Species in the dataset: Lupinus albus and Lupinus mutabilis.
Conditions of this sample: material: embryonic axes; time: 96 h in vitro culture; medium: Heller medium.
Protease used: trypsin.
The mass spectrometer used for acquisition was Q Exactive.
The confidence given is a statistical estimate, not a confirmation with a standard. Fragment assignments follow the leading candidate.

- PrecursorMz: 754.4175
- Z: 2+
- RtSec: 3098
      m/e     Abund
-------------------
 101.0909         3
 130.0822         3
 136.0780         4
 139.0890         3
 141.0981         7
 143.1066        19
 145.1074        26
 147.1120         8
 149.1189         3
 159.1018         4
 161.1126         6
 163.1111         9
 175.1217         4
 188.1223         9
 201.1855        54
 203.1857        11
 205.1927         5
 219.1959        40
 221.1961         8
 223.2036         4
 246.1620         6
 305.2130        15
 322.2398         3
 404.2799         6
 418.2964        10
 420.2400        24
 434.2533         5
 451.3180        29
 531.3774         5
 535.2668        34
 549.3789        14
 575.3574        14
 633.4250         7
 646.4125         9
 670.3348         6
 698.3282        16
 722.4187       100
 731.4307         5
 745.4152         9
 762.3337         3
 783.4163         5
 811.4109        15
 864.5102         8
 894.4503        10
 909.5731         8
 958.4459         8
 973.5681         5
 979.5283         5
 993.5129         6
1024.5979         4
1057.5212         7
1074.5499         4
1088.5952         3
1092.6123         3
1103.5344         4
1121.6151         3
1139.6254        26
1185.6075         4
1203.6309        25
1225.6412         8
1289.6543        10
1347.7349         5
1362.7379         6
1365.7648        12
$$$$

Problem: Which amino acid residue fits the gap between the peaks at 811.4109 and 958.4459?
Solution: The match is methionine (M) with oxidation: gap 147.0350, residue mass 147.0354.

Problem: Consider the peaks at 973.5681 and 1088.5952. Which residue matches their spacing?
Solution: Measured gap 115.0271 versus residue mass 115.0269: a match to aspartate (D).

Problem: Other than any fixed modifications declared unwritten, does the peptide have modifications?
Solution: Yes. The peptide carries the following: an iTRAQ 8-plex tag on the N-terminus, oxidation on M5 and an iTRAQ 8-plex tag on K7.

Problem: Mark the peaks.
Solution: 451.32 -> y1 +K(itraq8); 973.57 -> y5; 1088.60 -> y6 +D; 420.24 -> b1 +(itraq8)-D; 535.27 -> b2 +D; 698.33 -> b3 +Y; 811.41 -> b4 +L; 958.45 -> b5 +M(ox); 1057.52 -> b6 +V; 633.43 -> y3-CH4SO; 909.57 -> y5-CH4SO; 1024.60 -> y6-CH4SO; 894.45 -> b5-CH4SO; 993.51 -> b6-CH4SO; 670.33 -> a3; 783.42 -> a4; 722.42 -> prec-CH4SO++; 745.42 -> prec-H2O++; 136.08 -> Imm-Y; 305.21 -> intact tag

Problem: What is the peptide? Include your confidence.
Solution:
- (itraq8)-DDYLM(ox)VK(itraq8) (0.99)

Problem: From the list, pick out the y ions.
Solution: y1, y5 and y6.

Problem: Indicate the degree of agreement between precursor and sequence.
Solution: From the calculated m/z, 754.4179, an error of -0.6 ppm follows.